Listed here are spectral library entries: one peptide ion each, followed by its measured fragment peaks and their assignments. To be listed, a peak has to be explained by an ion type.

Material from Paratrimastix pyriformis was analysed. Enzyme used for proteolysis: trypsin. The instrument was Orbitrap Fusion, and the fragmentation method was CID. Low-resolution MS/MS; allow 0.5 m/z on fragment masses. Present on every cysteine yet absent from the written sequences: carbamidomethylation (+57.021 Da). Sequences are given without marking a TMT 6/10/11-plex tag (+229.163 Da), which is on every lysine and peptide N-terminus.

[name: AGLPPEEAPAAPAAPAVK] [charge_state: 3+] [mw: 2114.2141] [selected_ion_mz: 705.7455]
- 322.37 6 <y4++>
- 376.32 11 <y1>
- 441.72 29 <y7++>
- 471.23 12 <b3>
- 475.24 6 <y2>
- 546.50 15 <y3 or b9++>
- 561.20 15 <y10++>
- 572.79 4 <b10-H2O++>
- 581.95 51 <b10++>
- 596.98 4 <y11++>
- 617.55 100 <b11++>
- 643.38 75 <y4>
- 644.46 26 <y4 M+1>
- 666.07 6 <b12++>
- 692.47 5 <b13-H2O++>
- 714.37 5 <y5>
- 737.14 39 <b14++>
- 785.50 4 <y6>
- 794.66 24 <b6>
- 882.51 64 <y7>
- 883.58 41 <y7 M+1>
- 923.54 7 <b7>
- 994.58 33 <b8>
- 995.51 17 <b8 M+1>
- 1233.67 22 <b11>
- 1234.72 19 <b11 M+1>
Reliability: almost certain

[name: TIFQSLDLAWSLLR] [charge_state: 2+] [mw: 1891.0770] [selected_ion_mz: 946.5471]
- 331.13 29 <b1>
- 416.28 15 <a2>
- 444.30 52 <b2>
- 591.36 24 <b3>
- 719.40 25 <b4>
- 720.37 13 <b4 M+1>
- 745.34 19 <y6>
- 746.49 8 <y6 M+1>
- 788.39 9 <b5-H2O>
- 806.31 15 <b5>
- 858.45 100 <y7>
- 902.33 13 <b6-NH3>
- 919.47 12 <b6>
- 973.59 18 <y8>
- 974.72 12 <y8 M+1>
- 1034.57 70 <b7>
- 1147.79 17 <b8>
- 1148.71 15 <b8 M+1>
- 1173.64 25 <y10>
- 1218.82 16 <b9>
- 1301.80 16 <y11>
- 1448.72 30 <y12>
- 1562.00 10 <y13>
Reliability: almost certain